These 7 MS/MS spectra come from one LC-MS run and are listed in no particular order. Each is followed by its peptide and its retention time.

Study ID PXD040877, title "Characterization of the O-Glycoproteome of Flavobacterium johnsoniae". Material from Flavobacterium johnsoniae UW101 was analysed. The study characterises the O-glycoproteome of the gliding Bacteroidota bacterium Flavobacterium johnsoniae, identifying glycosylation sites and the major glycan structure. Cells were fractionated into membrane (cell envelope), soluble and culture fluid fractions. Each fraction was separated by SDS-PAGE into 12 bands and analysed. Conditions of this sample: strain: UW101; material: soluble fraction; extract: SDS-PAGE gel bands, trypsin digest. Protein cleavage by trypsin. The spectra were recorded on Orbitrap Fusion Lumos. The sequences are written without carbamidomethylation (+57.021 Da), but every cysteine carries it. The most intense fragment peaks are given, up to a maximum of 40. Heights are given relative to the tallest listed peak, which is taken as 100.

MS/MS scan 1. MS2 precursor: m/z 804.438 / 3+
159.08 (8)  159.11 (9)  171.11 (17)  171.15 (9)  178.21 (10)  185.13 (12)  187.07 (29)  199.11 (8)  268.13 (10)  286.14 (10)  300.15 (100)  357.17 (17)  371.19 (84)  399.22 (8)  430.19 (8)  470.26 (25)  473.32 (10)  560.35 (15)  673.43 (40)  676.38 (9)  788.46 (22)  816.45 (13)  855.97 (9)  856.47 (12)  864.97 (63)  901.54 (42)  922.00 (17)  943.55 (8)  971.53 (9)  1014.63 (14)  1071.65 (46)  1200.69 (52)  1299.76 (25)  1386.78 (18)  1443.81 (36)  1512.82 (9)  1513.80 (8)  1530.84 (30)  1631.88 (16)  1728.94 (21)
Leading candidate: DAIAVVNPTSGSVEGILDLSGLRK (near certain)
Fragment ions:
* 159.08 = a2
* 171.11 = int. AV
* 185.13 = int. AI
* 187.07 = b2
* 199.11 = int. PT
* 268.13 = int. PTS-H2O
* 286.14 = int. PTS
* 300.15 = b3
* 371.19 = b4
* 399.22 = int. VEGI
* 430.19 = int. PTSGS
* 470.26 = b5
* 473.32 = y4
* 560.35 = y5
* 673.43 = y6
* 788.46 = y7
* 816.45 = y16++
* 855.97 = y17-H2O++
* 856.47 = y17-NH3++
* 864.97 = y17++
* 901.54 = y8
* 922.00 = y18++
* 971.53 = y19++
* 1014.63 = y9
* 1071.65 = y10
* 1200.69 = y11
* 1299.76 = y12
* 1386.78 = y13
* 1443.81 = y14
* 1512.82 = y15-H2O
* 1530.84 = y15
* 1631.88 = y16
* 1728.94 = y17
Retention time: 43.5 min

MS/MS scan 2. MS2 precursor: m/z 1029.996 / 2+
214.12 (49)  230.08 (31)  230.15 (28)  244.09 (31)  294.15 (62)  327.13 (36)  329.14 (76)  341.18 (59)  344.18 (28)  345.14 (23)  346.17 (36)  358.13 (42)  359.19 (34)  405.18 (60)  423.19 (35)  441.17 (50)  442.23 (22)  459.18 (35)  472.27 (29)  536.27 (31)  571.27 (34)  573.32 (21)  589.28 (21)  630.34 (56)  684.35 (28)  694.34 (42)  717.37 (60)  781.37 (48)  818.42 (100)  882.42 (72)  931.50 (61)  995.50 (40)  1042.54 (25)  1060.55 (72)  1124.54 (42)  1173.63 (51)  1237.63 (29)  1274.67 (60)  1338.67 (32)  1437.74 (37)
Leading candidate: VNDQTYTLEITSGTIEM(+15.99)K (near certain)
Fragment ions:
* 214.12 = b2
* 230.15 = y2-CH4SO
* 294.15 = y2
* 327.13 = int. DQT-H2O
* 329.14 = b3
* 344.18 = int. TLE
* 345.14 = int. DQT
* 358.13 = int. NDQ
* 359.19 = y3-CH4SO
* 405.18 = y3-H2O
* 423.19 = y3
* 459.18 = int. NDQT
* 472.27 = y4-CH4SO
* 536.27 = y4
* 573.32 = y5-CH4SO
* 630.34 = y6-CH4SO
* 694.34 = y6
* 717.37 = y7-CH4SO
* 781.37 = y7
* 818.42 = y8-CH4SO
* 882.42 = y8
* 931.50 = y9-CH4SO
* 995.50 = y9
* 1060.55 = y10-CH4SO
* 1124.54 = y10
* 1173.63 = y11-CH4SO
* 1237.63 = y11
* 1274.67 = y12-CH4SO
* 1338.67 = y12
* 1437.74 = y13-CH4SO
Retention time: 35.0 min

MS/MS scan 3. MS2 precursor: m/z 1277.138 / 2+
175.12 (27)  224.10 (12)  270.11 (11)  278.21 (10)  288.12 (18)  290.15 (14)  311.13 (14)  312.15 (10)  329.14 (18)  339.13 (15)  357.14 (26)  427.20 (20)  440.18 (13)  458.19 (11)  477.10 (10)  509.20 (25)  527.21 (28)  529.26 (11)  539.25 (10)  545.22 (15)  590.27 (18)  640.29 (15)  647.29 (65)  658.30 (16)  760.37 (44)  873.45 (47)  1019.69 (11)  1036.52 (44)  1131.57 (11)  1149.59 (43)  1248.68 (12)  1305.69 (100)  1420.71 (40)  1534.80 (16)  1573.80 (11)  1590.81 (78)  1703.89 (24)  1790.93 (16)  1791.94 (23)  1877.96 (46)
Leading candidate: ESASTSISSLGLDGVLYLLGYHDR (near certain)
Fragment ions:
* 175.12 = y1
* 270.11 = b3-H2O
* 288.12 = b3
* 290.15 = y2
* 357.14 = b4-H2O
* 427.20 = y3
* 458.19 = b5-H2O
* 545.22 = b6-H2O
* 590.27 = y4
* 647.29 = y5
* 658.30 = b7-H2O
* 760.37 = y6
* 873.45 = y7
* 1036.52 = y8
* 1149.59 = y9
* 1248.68 = y10
* 1305.69 = y11
* 1420.71 = y12
* 1573.80 = y14-NH3
* 1590.81 = y14
* 1703.89 = y15
* 1790.93 = y16
* 1791.94 = y16 M+1
* 1877.96 = y17
Retention time: 50.3 min

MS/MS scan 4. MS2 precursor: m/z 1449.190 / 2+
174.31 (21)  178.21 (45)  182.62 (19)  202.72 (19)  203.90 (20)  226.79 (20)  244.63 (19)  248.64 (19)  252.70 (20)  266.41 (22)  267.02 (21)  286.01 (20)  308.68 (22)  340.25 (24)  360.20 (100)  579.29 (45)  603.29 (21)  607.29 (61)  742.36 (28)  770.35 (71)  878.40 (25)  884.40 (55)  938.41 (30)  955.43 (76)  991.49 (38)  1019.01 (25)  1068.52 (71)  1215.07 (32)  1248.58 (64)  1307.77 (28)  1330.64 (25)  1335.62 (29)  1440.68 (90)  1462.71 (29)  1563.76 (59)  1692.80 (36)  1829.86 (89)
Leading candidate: NLQNHYNAIHETTIQELFQQDNAR (near certain)
Fragment ions:
* 360.20 = y3
* 579.29 = a5
* 603.29 = y5
* 607.29 = b5
* 742.36 = a6
* 770.35 = b6
* 878.40 = y7
* 884.40 = b7
* 938.41 = b8-NH3
* 955.43 = b8
* 991.49 = y8
* 1068.52 = b9
* 1248.58 = y10
* 1335.62 = y22++
* 1440.68 = parent-NH3++
* 1462.71 = y12
* 1563.76 = y13
* 1692.80 = y14
* 1829.86 = y15
Retention time: 33.0 min

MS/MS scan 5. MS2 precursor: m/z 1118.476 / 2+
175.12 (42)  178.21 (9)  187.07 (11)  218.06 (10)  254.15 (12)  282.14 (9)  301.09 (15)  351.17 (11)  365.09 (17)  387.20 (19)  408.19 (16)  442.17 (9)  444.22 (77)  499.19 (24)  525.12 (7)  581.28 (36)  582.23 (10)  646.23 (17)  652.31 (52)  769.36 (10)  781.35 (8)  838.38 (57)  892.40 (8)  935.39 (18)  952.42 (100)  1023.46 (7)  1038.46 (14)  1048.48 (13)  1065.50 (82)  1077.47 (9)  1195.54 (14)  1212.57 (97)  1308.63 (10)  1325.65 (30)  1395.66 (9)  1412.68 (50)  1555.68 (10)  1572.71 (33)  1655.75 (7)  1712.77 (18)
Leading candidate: EGICGM(+15.99)CSLFINGEAHGPDR (near certain)
Fragment ions:
* 175.12 = y1
* 187.07 = b2
* 218.06 = int. CG
* 282.14 = b3-H2O
* 365.09 = int. CGM(+15.99)
* 387.20 = y3
* 442.17 = b4-H2O
* 444.22 = y4
* 499.19 = b5-H2O
* 525.12 = int. CGM(+15.99)C
* 581.28 = y5
* 646.23 = b6-H2O
* 652.31 = y6
* 781.35 = y7
* 838.38 = y8
* 935.39 = y9-NH3
* 952.42 = y9
* 1048.48 = y10-NH3
* 1065.50 = y10
* 1195.54 = y11-NH3
* 1212.57 = y11
* 1308.63 = y12-NH3
* 1325.65 = y12
* 1395.66 = y13-NH3
* 1412.68 = y13
* 1555.68 = y14-NH3
* 1572.71 = y14
* 1655.75 = y15-CH4SO
* 1712.77 = y16-CH4SO
Retention time: 30.9 min

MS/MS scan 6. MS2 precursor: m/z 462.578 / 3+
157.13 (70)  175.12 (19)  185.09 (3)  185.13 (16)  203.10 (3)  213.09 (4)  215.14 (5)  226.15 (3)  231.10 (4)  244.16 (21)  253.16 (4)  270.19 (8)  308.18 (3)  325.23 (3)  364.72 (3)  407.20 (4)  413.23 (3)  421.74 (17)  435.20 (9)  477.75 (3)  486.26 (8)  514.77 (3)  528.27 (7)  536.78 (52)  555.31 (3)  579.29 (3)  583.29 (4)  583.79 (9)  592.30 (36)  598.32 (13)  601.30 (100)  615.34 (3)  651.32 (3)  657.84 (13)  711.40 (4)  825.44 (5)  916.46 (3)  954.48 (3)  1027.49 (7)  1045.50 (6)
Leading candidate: ALETENLHFRR (near certain)
Fragment ions:
* 157.13 = a2
* 175.12 = y1
* 185.13 = b2
* 203.10 = int. ET-CO
* 213.09 = int. ET-H2O
* 231.10 = int. ET
* 308.18 = y4++
* 364.72 = y5++
* 413.23 = y6-NH3++
* 421.74 = y6++
* 477.75 = y7-NH3++
* 486.26 = y7++
* 528.27 = y8-NH3++
* 536.78 = y8++
* 592.30 = y9-H2O++
* 598.32 = y4-NH3
* 601.30 = y9++
* 615.34 = y4
* 657.84 = y10++
* 711.40 = y5-NH3
* 825.44 = y6-NH3
* 954.48 = y7-NH3
Retention time: 23.8 min

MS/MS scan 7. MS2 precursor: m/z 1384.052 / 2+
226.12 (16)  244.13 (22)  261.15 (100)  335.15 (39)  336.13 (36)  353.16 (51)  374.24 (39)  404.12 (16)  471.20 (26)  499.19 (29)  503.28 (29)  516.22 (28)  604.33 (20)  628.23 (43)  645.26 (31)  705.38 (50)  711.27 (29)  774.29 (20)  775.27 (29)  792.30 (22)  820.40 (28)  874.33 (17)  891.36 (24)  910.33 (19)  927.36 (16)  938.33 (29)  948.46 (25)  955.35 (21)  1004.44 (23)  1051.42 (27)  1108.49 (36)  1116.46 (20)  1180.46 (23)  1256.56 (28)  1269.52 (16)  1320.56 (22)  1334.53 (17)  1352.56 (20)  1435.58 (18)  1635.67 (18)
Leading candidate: QSHYEM(+15.99)YLEAM(+15.99)EDCGADTTEINK (near certain)
Fragment ions:
* 244.13 = y2-NH3
* 261.15 = y2
* 335.15 = b3-H2O
* 336.13 = b3-NH3
* 353.16 = b3
* 374.24 = y3
* 404.12 = int. DCGA
* 499.19 = b4-NH3
* 503.28 = y4
* 516.22 = b4
* 604.33 = y5
* 628.23 = b5-NH3
* 645.26 = b5
* 705.38 = y6
* 774.29 = b6-H2O
* 775.27 = b6-NH3
* 792.30 = b6
* 820.40 = y7
* 891.36 = b7-CH4SO
* 910.33 = b14++
* 927.36 = a7
* 938.33 = b7-NH3
* 948.46 = y9
* 955.35 = b7
* 1004.44 = b8-CH4SO
* 1051.42 = b8-NH3
* 1108.49 = y10
* 1180.46 = b9-NH3
* 1334.53 = y12-H2O
* 1352.56 = y12
* 1635.67 = y15-CH4SO
Retention time: 29.1 min